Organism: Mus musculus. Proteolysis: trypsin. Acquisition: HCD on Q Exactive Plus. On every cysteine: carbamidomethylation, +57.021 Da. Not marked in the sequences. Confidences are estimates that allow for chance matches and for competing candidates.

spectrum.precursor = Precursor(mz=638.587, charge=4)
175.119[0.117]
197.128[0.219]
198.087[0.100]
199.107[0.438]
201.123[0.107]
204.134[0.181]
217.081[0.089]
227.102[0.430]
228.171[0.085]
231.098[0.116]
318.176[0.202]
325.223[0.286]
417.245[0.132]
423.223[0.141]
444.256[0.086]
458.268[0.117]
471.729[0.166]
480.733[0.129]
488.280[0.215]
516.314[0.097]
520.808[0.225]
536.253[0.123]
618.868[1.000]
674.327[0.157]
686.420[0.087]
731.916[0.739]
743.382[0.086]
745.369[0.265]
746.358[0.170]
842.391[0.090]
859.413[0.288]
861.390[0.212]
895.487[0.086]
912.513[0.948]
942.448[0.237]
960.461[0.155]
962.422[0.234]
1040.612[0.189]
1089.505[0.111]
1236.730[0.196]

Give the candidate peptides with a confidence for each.
KTEVSEANTEPEPVKPEGLVVNGK [99%]

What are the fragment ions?
618.868: y12^2+ | 912.513: y9 | 731.916: y14^2+ | 199.107: internal EP-28 | 227.102: internal EP | 859.413: b8 | 325.223: internal PVK | 745.369: b7 | 942.448: b9-18 | 520.808: y10^2+ | 197.128: internal PV | 488.280: y14^3+ | 318.176: y3 | 1236.730: y12 | 1040.612: y10 | 204.134: y2 | 471.729: b9-18^2+ | 674.327: b6 | 960.461: b9 | 423.223: internal PEPV | 417.245: y4 | 480.733: b9^2+ | 536.253: b10-18^2+ | 231.098: internal TE | 1089.505: b10 | 516.314: y5 | 842.391: b8-17 | 217.081: internal SE | 686.420: y7 | 895.487: y9-17 | 228.171: internal VK

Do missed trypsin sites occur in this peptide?
1, located after K1.